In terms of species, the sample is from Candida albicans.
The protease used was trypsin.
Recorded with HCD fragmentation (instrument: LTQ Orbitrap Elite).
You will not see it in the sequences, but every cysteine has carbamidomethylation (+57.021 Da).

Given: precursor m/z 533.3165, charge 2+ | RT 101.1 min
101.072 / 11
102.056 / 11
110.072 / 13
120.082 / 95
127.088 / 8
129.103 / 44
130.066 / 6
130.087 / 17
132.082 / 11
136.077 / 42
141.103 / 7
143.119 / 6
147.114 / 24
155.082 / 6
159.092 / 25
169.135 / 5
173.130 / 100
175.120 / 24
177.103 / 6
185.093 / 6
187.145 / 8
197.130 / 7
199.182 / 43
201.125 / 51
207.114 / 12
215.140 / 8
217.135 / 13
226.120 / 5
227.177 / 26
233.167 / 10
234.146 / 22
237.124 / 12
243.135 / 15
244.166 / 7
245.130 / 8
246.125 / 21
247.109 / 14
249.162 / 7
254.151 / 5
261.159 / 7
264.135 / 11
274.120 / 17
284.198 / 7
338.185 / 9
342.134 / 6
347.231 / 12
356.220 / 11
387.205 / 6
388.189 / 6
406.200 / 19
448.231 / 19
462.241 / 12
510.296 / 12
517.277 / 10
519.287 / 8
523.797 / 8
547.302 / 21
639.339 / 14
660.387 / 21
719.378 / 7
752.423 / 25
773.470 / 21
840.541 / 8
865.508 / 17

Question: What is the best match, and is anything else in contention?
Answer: SLILEYISK
How sure: 99%
Alternative assignments: none close

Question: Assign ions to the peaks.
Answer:
| m/z | ion |
|---|---|
| 102.056 | immonium E |
| 129.103 | y1-H2O+ |
| 130.087 | y1-NH3+ |
| 136.077 | immonium Y |
| 147.114 | y1+ |
| 173.130 | a2+ |
| 201.125 | b2+ |
| 234.146 | y2+ |
| 347.231 | y3+ |
| 356.220 | internal-ILE |
| 388.189 | internal-LEY-H2O |
| 406.200 | internal-LEY |
| 510.296 | y4+ |
| 519.287 | internal-ILEY |
| 639.339 | y5+ |
| 752.423 | y6+ |
| 865.508 | y7+ |

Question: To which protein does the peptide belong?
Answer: dynamin GTPase (DNM1, A0A1D8PKC9), residues 205 to 213.

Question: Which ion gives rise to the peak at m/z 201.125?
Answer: The m/z 201.125 peak is b2+, meaning the first 2 residues (SL), charge 1+.